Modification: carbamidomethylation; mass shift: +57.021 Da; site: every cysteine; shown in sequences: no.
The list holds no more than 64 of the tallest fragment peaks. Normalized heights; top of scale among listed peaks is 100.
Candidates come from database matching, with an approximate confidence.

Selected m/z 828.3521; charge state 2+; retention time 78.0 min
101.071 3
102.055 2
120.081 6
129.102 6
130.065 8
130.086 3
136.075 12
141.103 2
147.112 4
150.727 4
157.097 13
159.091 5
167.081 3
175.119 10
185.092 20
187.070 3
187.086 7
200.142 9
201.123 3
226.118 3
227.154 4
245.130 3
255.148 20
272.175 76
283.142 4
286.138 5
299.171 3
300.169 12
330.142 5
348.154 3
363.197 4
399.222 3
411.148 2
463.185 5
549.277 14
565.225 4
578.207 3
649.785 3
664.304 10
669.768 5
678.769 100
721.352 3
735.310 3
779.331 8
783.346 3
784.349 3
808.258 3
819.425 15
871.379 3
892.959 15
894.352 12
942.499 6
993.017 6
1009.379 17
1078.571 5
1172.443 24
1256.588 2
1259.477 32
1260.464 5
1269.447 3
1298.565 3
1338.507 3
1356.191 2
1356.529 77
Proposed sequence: WIPSYDDDDWSTR [99%]
Molecular formula: C74H98N18O26; Monoisotopic mass: 1654.6900 Da; Mass error: -0.2 ppm; Bonds covered: 11 of 12; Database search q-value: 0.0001; Source protein: Neutral ceramidase (AXG93_3042s1070, A0A176VUQ0); Residues: 704-716; Organism: Marchantia polymorpha; Observed mass: 1654.690 Da; Residues the ladder does not order: S11-T12
Labelled peaks:
101.071 3 ?
102.055 2 ?
120.081 6 ?
129.102 6 ?
130.065 8 ?
130.086 3 ?
136.075 12 Imm-Y
141.103 2 ?
147.112 4 ?
150.727 4 ?
157.097 13 internal PS-CO
159.091 5 Imm-W
167.081 3 internal PS-H2O
175.119 10 y1+
185.092 20 internal PS
187.070 3 ?
187.086 7 ?
200.142 9 ?
201.123 3 ?
226.118 3 ?
227.154 4 ?
245.130 3 ?
255.148 20 ?
272.175 76 a2+
283.142 4 ?
286.138 5 ?
299.171 3 ?
300.169 12 b2+
330.142 5 internal PSY-H2O
348.154 3 internal PSY
363.197 4 y3+
399.222 3 ?
411.148 2 ?
463.185 5 ?
549.277 14 y4+
565.225 4 ?
578.207 3 y9-NH3++
649.785 3 ?
664.304 10 y5+
669.768 5 y11-H2O++
678.769 100 y11++
721.352 3 ?
735.310 3 y12++
779.331 8 y6+
783.346 3 ?
784.349 3 ?
808.258 3 ?
819.425 15 ?
871.379 3 ?
892.959 15 ?
894.352 12 y7+
942.499 6 ?
993.017 6 ?
1009.379 17 y8+
1078.571 5 ?
1172.443 24 y9+
1256.588 2 ?
1259.477 32 y10+
1260.464 5 ?
1269.447 3 ?
1298.565 3 ?
1338.507 3 y11-H2O+
1356.191 2 ?
1356.529 77 y11+

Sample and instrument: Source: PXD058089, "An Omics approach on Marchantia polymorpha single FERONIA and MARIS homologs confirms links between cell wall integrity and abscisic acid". Sample origin: Marchantia polymorpha. The sample: run type: fraction series; material: thallus with rhizoids; pooled conditions: Tak-1, Tak-2, Mpfer-1, Mpmri-1; extract: strong cation exchange fractionation; fraction: SCX fraction 7. Peptides were produced with trypsin as the protease. MS2 spectra: HCD, acquired on Q Exactive Plus.